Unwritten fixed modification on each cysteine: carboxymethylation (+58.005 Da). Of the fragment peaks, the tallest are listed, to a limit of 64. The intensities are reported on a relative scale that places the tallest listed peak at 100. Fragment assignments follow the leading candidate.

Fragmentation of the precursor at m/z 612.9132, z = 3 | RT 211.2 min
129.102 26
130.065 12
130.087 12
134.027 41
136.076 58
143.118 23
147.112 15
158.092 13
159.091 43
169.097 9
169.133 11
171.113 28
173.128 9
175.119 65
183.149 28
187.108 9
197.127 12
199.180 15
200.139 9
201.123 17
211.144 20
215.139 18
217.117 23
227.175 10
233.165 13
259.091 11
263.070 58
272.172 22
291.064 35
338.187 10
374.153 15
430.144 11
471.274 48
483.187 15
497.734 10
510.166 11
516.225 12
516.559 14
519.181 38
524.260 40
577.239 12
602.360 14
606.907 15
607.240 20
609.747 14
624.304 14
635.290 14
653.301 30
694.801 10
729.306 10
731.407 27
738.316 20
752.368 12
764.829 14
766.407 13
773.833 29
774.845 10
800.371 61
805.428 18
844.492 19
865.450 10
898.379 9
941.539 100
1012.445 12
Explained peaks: y1 = 175.119 | y3 = 524.260 | y4 = 653.301 | y5 = 800.371 | y9^2 = 609.747 | y11^2 = 694.801 | y12^2 = 738.316 | y13^2 = 773.833 | y13^3 = 516.225 | b2 = 291.064 | y1-NH3 = 158.092 | y4-H2O = 635.290 | y12-H2O^2 = 729.306 | y13-H2O^2 = 764.829 | a1 = 134.027 | a2 = 263.070 | p-H2O^3 = 606.907 | p-NH3^3 = 607.240 | internal AV-CO = 143.118 | internal PA = 169.097 | internal VP-CO = 169.133 | internal AV = 171.113 | internal VP = 197.127 | Y immonium = 136.076 | W immonium = 159.091 | y13^3 13C = 516.559
Sequence: CEASAVPAPDFEWYR with a calcium ion in place of two protons (+37.947 Da); the site is not settled, probable

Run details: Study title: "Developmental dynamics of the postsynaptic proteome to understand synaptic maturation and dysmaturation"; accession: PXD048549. The study covers Callithrix jacchus and Mus musculus. Sample conditions: health: normal; time: adult; extract: postsynaptic density fraction. Proteolysis: trypsin. MS instrument: Q Exactive HF-X | fragmentation: HCD.